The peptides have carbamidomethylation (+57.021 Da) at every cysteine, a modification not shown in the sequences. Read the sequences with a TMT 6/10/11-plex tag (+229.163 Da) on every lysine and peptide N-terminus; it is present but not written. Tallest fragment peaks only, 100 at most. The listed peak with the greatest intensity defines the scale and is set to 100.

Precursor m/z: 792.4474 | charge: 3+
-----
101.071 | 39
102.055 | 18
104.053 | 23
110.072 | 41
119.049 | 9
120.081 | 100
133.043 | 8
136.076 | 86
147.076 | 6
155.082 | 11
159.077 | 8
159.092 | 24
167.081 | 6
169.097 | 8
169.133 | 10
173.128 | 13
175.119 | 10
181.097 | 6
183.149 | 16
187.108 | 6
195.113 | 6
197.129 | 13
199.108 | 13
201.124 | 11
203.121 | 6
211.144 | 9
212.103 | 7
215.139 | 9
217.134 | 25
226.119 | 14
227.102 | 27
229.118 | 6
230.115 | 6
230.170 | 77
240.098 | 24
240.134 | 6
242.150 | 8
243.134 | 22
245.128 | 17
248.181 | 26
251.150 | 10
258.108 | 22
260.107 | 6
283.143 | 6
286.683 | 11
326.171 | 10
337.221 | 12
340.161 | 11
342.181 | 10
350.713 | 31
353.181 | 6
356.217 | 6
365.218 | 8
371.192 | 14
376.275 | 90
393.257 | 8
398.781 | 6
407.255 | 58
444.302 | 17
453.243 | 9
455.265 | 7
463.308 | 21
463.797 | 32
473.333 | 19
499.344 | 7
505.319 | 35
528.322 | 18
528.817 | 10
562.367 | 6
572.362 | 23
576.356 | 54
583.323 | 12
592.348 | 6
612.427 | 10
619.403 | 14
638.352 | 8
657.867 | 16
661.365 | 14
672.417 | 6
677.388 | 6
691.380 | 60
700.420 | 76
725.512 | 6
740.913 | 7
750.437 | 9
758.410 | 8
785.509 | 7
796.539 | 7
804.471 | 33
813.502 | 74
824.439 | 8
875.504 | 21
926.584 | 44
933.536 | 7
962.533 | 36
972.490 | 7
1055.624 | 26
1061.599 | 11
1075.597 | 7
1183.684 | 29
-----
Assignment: TIQQLLEQMVSALDAEK
Match confidence: secure
Not ruled out: none
Modifications: only the fixed ones | Explained intensity: 42% | Backbone bonds with an ion: 15 of 16 | Residues the ladder does not order: T1-I2
Fragment matches:
| m/z | ion |
|---|---|
| 101.071 | imm(Q) |
| 102.055 | imm(E) |
| 104.053 | imm(M) |
| 230.170 | tag ion |
| 353.181 | internal-LEQ-H2O |
| 356.217 | internal-LLE |
| 371.192 | internal-LEQ |
| 376.275 | y1 |
| 444.302 | b2 |
| 505.319 | y2 |
| 572.362 | b3 |
| 576.356 | y3 |
| 691.380 | y4 |
| 700.420 | b4 |
| 785.509 | a5 |
| 804.471 | y5 |
| 813.502 | b5 |
| 875.504 | y6 |
| 926.584 | b6 |
| 962.533 | y7 |
| 1055.624 | b7 |
| 1061.599 | y8 |
| 1183.684 | b8 |

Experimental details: The material is from Bos taurus. Conditions of this sample: material: serum. The proteins had been digested by trypsin. The instrument in this experiment was Q Exactive.